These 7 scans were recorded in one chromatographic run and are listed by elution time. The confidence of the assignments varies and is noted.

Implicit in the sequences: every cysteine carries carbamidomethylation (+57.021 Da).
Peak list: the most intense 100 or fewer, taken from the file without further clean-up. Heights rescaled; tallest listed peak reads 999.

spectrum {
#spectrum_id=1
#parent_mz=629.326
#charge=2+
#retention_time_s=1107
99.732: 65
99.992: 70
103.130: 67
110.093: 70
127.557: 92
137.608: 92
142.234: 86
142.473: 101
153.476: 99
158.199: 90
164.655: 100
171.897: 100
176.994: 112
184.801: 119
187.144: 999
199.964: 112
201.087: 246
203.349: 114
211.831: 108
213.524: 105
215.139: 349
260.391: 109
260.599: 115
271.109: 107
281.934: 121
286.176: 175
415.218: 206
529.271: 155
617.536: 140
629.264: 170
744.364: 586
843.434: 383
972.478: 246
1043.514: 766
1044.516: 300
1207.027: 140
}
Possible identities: {"TIAEVSQGSHTK": 0.90}
Neutral mass: 1256.637 Da
Marked peaks: y_5+ 529.27; y_7+ 744.36; y_8+ 843.43; y_9+ 972.48; y_10+ 1043.51; b_2+ 215.14; b_3+ 286.18; b_4+ 415.22; a_2+ 187.14; internal-AE 201.09; y_10+ isotope 1044.52

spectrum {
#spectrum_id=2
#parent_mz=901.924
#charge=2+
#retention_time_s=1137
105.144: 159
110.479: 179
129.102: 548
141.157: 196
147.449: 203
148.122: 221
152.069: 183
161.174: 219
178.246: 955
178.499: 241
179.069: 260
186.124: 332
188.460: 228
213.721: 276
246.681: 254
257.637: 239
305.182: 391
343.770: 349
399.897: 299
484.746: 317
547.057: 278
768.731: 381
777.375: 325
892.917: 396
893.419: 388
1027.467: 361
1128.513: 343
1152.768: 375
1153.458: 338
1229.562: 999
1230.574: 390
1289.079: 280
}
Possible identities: {"DTATGKTTSYSNEAAGTK": 0.90}
Neutral mass: 1801.833 Da
Marked peaks: y_3+ 305.18; y_8+ 777.38; y_10+ 1027.47; y_11+ 1128.51; y_12+ 1229.56; y_1-H2O+ 129.10; precursor-H2O++ 892.92; precursor-H2O++ isotope 893.42; y_12+ isotope 1230.57

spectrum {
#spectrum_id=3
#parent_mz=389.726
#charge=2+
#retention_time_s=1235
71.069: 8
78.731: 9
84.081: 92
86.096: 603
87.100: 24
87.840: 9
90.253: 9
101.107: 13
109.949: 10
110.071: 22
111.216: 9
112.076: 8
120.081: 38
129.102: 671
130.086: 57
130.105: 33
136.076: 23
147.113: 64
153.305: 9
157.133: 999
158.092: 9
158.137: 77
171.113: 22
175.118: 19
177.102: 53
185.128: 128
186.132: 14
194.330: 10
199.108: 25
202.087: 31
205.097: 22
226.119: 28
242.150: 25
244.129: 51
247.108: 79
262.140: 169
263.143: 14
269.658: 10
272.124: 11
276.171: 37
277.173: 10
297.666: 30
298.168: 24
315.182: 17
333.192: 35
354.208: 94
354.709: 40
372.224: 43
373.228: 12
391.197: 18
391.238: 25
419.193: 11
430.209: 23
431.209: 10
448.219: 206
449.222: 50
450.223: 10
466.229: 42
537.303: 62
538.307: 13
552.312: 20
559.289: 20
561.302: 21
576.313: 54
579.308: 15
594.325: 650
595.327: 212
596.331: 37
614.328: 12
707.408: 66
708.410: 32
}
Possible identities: {"ALGFKDK": 0.99}
Neutral mass: 777.437 Da
Marked peaks: y_1+ 147.11; y_2+ 262.14; y_4+ 537.30; y_5+ 594.33; y_5++ 297.67; y_6+ 707.41; y_6++ 354.21; b_2+ 185.13; b_3+ 242.15; y_1-H2O+ 129.10; y_1-NH3+ 130.09; y_2-H2O+ 244.13; y_3-H2O+ 372.22; y_5-H2O+ 576.31; b_6-H2O+ 614.33; a_2+ 157.13; internal-LG 171.11; internal-GF-CO 177.10; internal-GF 205.10; internal-FK 276.17; internal-GFK 333.19; internal-FKD 391.20; internal-GFKD 448.22; imm. K-NH3 84.08; imm. L/I 86.10; imm. K 101.11; imm. F 120.08; imm. L/I isotope 87.10; y_1-H2O+ isotope 130.11; a_2+ isotope 158.14; b_2+ isotope 186.13; y_2+ isotope 263.14; internal-FK isotope 277.17; y_5++ isotope 298.17; y_6++ isotope 354.71; y_3-H2O+ isotope 373.23; internal-GFKD isotope 449.22; internal-GFKD 2nd isotope 450.22; y_4+ isotope 538.31; y_5+ isotope 595.33; y_5+ 2nd isotope 596.33; y_6+ isotope 708.41

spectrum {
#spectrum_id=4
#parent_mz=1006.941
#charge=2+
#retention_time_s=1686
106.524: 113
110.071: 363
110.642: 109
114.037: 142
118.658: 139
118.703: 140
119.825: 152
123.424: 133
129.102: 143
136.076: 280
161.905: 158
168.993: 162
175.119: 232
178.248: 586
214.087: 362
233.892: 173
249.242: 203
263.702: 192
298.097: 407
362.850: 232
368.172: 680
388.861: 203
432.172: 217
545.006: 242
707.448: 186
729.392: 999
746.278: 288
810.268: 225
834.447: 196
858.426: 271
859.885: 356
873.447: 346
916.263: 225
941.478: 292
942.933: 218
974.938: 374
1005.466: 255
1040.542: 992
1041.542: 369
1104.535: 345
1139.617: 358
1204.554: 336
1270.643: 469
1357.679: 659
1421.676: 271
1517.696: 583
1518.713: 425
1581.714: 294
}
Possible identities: {"FM[Oxidation]HCSMVVM[Oxidation]EPETGAVR": 0.99}
Neutral mass: 2011.867 Da
Marked peaks: y_1+ 175.12; y_7+ 729.39; y_8+ 858.43; y_10+ 1104.54; y_13+ 1421.68; y_14+ 1581.71; y_15++ 859.89; b_3+ 432.17; b_6+ 810.27; y_10-CH4SO+ 1040.54; y_12-CH4SO+ 1270.64; y_13-CH4SO+ 1357.68; b_3-CH4SO+ 368.17; b_6-CH4SO+ 746.28; precursor-CH4SO++ 974.94; imm. H 110.07; y_10-CH4SO+ isotope 1041.54

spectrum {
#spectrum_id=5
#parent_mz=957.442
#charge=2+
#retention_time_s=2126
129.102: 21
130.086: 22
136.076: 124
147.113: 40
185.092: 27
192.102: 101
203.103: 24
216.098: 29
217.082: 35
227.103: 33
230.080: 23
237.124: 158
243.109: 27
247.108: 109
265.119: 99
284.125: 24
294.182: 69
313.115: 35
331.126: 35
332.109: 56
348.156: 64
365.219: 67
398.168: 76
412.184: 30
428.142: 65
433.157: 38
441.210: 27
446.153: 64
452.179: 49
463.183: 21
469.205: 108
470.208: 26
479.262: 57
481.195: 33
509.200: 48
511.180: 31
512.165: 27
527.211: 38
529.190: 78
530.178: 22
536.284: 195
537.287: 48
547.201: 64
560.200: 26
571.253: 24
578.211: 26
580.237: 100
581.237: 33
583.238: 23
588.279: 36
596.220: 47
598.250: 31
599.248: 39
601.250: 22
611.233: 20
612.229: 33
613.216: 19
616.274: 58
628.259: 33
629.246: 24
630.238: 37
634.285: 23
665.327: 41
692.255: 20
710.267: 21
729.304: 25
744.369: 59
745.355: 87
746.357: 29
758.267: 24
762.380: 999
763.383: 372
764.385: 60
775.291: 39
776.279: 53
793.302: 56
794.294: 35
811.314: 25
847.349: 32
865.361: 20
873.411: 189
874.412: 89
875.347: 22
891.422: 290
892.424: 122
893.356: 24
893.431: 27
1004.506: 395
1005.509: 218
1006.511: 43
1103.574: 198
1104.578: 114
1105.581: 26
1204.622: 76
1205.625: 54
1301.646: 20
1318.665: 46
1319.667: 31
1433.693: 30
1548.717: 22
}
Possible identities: {"YTTDDNTVIEPEGNAFK": 0.99}
Neutral mass: 1912.869 Da
Marked peaks: y_1+ 147.11; y_2+ 294.18; y_3+ 365.22; y_4+ 479.26; y_5+ 536.28; y_6+ 665.33; y_7+ 762.38; y_8+ 891.42; y_9+ 1004.51; y_10+ 1103.57; y_11+ 1204.62; y_12+ 1318.67; y_13+ 1433.69; y_14+ 1548.72; b_2+ 265.12; b_4+ 481.20; b_5+ 596.22; b_6+ 710.27; b_7+ 811.31; y_1-H2O+ 129.10; y_1-NH3+ 130.09; y_7-H2O+ 744.37; y_7-NH3+ 745.36; y_8-H2O+ 873.41; y_12-NH3+ 1301.65; b_2-H2O+ 247.11; b_3-H2O+ 348.16; b_4-H2O+ 463.18; b_5-H2O+ 578.21; b_6-H2O+ 692.26; b_7-H2O+ 793.30; b_8-NH3+ 893.36; a_2+ 237.12; internal-TT-H2O 185.09; internal-TT 203.10; internal-NT 216.10; internal-TD 217.08; internal-EP 227.10; internal-DN 230.08; internal-GNA 243.11; internal-PEG 284.13; internal-DNT-H2O 313.12; internal-DNT 331.13; internal-TDD 332.11; internal-PEGN 398.17; internal-TTDD 433.16; internal-TDDN 446.15; internal-PEGNA 469.21; internal-PEGNAF 616.27; imm. Y 136.08; internal-PEGNA isotope 470.21; y_5+ isotope 537.29; y_7-NH3+ isotope 746.36; y_7+ isotope 763.38; y_7+ 2nd isotope 764.39; y_8-H2O+ isotope 874.41; y_8+ isotope 892.42; y_8+ 2nd isotope 893.43; y_9+ isotope 1005.51; y_9+ 2nd isotope 1006.51; y_10+ isotope 1104.58; y_10+ 2nd isotope 1105.58; y_11+ isotope 1205.63; y_12+ isotope 1319.67

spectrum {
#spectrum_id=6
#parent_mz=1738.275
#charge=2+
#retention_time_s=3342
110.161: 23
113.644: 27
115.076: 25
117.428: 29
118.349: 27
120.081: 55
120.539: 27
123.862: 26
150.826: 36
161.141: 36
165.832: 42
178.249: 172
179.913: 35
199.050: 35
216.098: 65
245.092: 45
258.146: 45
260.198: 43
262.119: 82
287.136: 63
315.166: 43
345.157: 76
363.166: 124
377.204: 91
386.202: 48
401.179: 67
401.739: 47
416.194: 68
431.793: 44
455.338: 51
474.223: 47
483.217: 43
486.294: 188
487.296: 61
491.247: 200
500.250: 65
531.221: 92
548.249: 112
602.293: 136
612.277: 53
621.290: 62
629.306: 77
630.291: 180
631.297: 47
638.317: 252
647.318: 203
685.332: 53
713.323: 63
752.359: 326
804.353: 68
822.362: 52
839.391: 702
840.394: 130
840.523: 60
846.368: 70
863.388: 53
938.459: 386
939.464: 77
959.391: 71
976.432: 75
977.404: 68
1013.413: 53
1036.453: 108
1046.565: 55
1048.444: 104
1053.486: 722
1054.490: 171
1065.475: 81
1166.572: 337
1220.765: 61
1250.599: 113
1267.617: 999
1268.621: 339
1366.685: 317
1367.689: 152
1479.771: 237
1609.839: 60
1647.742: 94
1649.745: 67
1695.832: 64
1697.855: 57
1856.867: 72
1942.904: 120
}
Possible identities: {"FNTANVTDMASM[Oxidation]FSSCSELVTLDVSNFNTEK": 0.98}
Neutral mass: 3474.535 Da
Marked peaks: y_3+ 377.20; y_4+ 491.25; y_5+ 638.32; y_6+ 752.36; y_7+ 839.39; y_8+ 938.46; y_9+ 1053.49; y_10+ 1166.57; y_11+ 1267.62; y_12+ 1366.69; y_13+ 1479.77; y_15+ 1695.83; y_17+ 1942.90; b_2+ 262.12; b_3+ 363.17; b_5+ 548.25; b_6+ 647.32; b_8+ 863.39; b_10+ 1065.48; y_2-H2O+ 258.15; y_4-NH3+ 474.22; y_5-NH3+ 621.29; y_7-NH3+ 822.36; y_9-NH3+ 1036.45; y_11-NH3+ 1250.60; b_2-NH3+ 245.09; b_3-H2O+ 345.16; b_4-H2O+ 416.19; b_5-NH3+ 531.22; b_6-H2O+ 629.31; b_6-NH3+ 630.29; b_8-NH3+ 846.37; b_9-NH3+ 977.40; b_10-NH3+ 1048.44; internal-NT 216.10; internal-NTA 287.14; internal-NVT 315.17; internal-TANV 386.20; internal-NTAN 401.18; imm. F 120.08; b_6-NH3+ isotope 631.30; y_7+ isotope 840.39; y_8+ isotope 939.46; y_9+ isotope 1054.49; y_11+ isotope 1268.62; y_12+ isotope 1367.69

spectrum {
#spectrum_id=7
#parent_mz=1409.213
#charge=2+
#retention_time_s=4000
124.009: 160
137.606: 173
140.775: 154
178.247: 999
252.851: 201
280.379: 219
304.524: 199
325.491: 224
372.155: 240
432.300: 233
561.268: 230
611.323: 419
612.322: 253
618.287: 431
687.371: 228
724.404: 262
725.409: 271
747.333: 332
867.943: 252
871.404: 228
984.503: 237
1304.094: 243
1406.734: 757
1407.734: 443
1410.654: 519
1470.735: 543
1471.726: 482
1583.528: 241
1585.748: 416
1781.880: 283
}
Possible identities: {"AVFDGAGIAGLFIDPTSSNM[Oxidation]ILGMIYK": 0.60}
Neutral mass: 2816.411 Da
Marked peaks: y_5+ 611.32; y_6+ 724.40; y_13+ 1470.74; y_14+ 1585.75; b_6+ 561.27; b_7+ 618.29; y_13-CH4SO+ 1406.73; y_5+ isotope 612.32; y_13-CH4SO+ isotope 1407.73; y_13+ isotope 1471.73

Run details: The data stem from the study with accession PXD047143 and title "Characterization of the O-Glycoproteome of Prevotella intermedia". Sample from Prevotella intermedia ATCC 25611 = DSM 20706. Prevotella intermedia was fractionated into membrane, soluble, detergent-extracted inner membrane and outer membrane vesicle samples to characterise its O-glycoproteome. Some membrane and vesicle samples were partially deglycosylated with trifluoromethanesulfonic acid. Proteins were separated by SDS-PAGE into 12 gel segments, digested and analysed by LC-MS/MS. Conditions of this sample: strain: ATCC 25611. Proteolysis: trypsin. Spectrometer: Orbitrap Fusion Lumos.